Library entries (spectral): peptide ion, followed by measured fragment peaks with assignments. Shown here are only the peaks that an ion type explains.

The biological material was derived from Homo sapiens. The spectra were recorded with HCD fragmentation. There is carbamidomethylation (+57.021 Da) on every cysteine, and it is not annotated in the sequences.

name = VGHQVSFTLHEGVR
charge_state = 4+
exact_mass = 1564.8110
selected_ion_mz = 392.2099
|| MZ || rel_int || ion ||
|| 110.0713 || 665 || H immonium ||
|| 120.0807 || 490 || F immonium ||
|| 129.1021 || 194 || a2 ||
|| 167.0923 || 236 || int(GH-CO) ||
|| 175.1182 || 279 || y1 ||
|| 195.0873 || 827 || int(GH) ||
|| 207.1124 || 227 || int(SF-CO) ||
|| 235.1060 || 76 || int(SF) ||
|| 299.1581 || 705 || y5(2+) ||
|| 323.1457 || 290 || int(GHQ) ||
|| 331.2082 || 401 || y3 ||
|| 336.1557 || 78 || int(SFT) ||
|| 355.6994 || 197 || y6(2+) ||
|| 394.2158 || 132 || a4 ||
|| 406.2242 || 232 || y7(2+) ||
|| 422.2135 || 185 || b4 ||
|| 460.2501 || 677 || y4 ||
|| 470.5784 || 91 || y12(3+) ||
|| 479.7583 || 197 || y8(2+) ||
|| 489.5868 || 283 || y13(3+) ||
|| 514.2676 || 121 || y9-H2O(2+) ||
|| 572.8024 || 132 || y10(2+) ||
|| 597.3086 || 1000 || y5 ||
|| 627.8344 || 136 || y11-H2O(2+) ||
|| 628.3234 || 336 || y11-NH3(2+) ||
|| 636.8386 || 87 || y11(2+) ||
|| 710.3916 || 329 || y6 ||
|| 811.4408 || 314 || y7 ||
|| 1045.5426 || 229 || y9 ||
Estimated confidence: very strong, 99%

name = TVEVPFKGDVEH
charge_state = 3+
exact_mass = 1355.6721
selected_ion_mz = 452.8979
|| MZ || rel_int || ion ||
|| 110.0718 || 208 || H immonium ||
|| 120.0813 || 156 || F immonium ||
|| 156.0766 || 414 || y1 ||
|| 173.1284 || 1000 || a2 ||
|| 183.1126 || 191 || b2-H2O ||
|| 197.1285 || 31 || int(VP) ||
|| 201.1231 || 441 || b2 ||
|| 217.1337 || 207 || int(PF-CO) ||
|| 229.1164 || 93 || int(VE) ||
|| 245.1283 || 139 || int(PF) ||
|| 267.1077 || 52 || y2-H2O ||
|| 285.1193 || 38 || y2 ||
|| 373.2213 || 57 || int(PFK) ||
|| 384.1872 || 41 || y3 ||
|| 416.2037 || 44 || y7(2+) ||
|| 464.7284 || 447 || y8(2+) ||
|| 556.2343 || 146 || y5 ||
|| 684.3313 || 124 || y6 ||
|| 831.4015 || 63 || y7 ||
|| 928.4488 || 129 || y8 ||
Estimated confidence: very strong, 99%